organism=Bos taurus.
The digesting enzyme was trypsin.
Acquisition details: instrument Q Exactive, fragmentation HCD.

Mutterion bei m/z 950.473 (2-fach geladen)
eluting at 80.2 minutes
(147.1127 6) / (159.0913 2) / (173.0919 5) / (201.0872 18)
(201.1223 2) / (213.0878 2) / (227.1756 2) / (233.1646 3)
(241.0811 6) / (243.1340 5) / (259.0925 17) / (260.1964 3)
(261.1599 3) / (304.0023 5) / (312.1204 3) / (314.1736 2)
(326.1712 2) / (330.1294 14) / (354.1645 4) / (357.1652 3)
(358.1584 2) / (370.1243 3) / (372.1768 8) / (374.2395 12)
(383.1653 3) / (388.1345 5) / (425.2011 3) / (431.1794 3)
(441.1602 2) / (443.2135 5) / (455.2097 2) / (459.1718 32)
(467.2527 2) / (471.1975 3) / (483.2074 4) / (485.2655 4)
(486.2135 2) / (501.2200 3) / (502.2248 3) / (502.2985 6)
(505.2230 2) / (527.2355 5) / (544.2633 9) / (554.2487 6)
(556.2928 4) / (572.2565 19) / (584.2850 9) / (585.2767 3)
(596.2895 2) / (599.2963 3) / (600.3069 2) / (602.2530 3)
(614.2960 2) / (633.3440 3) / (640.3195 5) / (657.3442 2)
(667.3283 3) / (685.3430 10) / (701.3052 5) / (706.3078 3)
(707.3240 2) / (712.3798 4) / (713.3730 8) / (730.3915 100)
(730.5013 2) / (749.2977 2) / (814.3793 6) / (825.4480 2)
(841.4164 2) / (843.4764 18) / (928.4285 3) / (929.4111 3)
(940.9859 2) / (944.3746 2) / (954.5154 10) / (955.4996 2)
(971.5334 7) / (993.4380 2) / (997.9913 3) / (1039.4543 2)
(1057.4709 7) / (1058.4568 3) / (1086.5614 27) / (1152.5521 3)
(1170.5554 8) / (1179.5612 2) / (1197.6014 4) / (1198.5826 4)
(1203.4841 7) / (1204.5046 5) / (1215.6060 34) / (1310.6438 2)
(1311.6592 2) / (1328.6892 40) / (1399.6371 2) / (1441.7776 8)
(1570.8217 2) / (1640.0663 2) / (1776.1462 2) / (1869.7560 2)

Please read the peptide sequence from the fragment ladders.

The precursor is at m/z 950.473, its charge is 2+, and its neutral mass is 1898.931 Da.

y series from the C-terminal end, starting value H2O + H+ (19.018):
y1 147.1127: +128.0949 = K
y2 260.1964: +113.0837 = L/I
y3 374.2395: +114.0431 = N
y4 502.2985: +128.0590 = Q
y5 633.3440: +131.0455 = M
y6 730.3915: +97.0475 = P
y7 843.4764: +113.0849 = L/I
y8 971.5334: +128.0570 = Q
y9 1086.5614: +115.0280 = D
y10 1215.6060: +129.0446 = E
y11 1328.6892: +113.0832 = L/I
y12 1441.7776: +113.0884 = L/I
y13 1570.8217: +129.0441 = E
Mass difference, last y ion to MH+: 329.12 = a gap that this step does not resolve

b series from the N-terminal end, starting value H+ (1.007):
b2 201.0872: +200.0799 = a gap that fits A + E (order open)
b3 330.1294: +129.0422 = E
b4 459.1718: +129.0424 = E
b5 572.2565: +113.0847 = L/I
b6 685.3430: +113.0865 = L/I
b7 814.3793: +129.0363 = E
b8 929.4111: +115.0318 = D
b9 1057.4709: +128.0598 = Q
b10 1170.5554: +113.0845 = L/I

Together the steps give [200.0799]EELLEDQLPMQNLK, with each open stretch written as its mass. L = Leu or Ile.

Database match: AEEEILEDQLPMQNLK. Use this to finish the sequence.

200.0799 = AE (calculated 200.080)
The whole peptide comes to 1898.930 Da, against 1898.931 measured.

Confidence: very high
Fragment assignments:
- y1, 147.1127
- a2, 173.0919
- b2, 201.0872
- internal IL, 227.1756
- internal EE-H2O, 241.0811
- internal EI, 243.1340
- internal EE, 259.0925
- y2, 260.1964
- b3-H2O, 312.1204
- b3, 330.1294
- internal EEI-H2O, 354.1645
- internal LED, 358.1584
- internal EEE-H2O, 370.1243
- internal EEI, 372.1768
- y3, 374.2395
- internal EEE, 388.1345
- a4, 431.1794
- b4-H2O, 441.1602
- b4, 459.1718
- internal EEEI, 501.2200
- y4, 502.2985
- a5, 544.2633
- b5-H2O, 554.2487
- b5, 572.2565
- internal PMQNL, 584.2850
- y10-H2O 2+, 599.2963
- y5, 633.3440
- a6, 657.3442
- b6-H2O, 667.3283
- b6, 685.3430
- y12-H2O 2+, 712.3798
- y6-NH3, 713.3730
- y6, 730.3915
- b7, 814.3793
- y7, 843.4764
- b8, 929.4111
- y8-NH3, 954.5154
- y8, 971.5334
- b9-H2O, 1039.4543
- b9, 1057.4709
- y9, 1086.5614
- b10-H2O, 1152.5521
- b10, 1170.5554
- y10-H2O, 1197.6014
- y10-NH3, 1198.5826
- y10, 1215.6060
- y11-NH3, 1311.6592
- y11, 1328.6892
- y12, 1441.7776
- y13, 1570.8217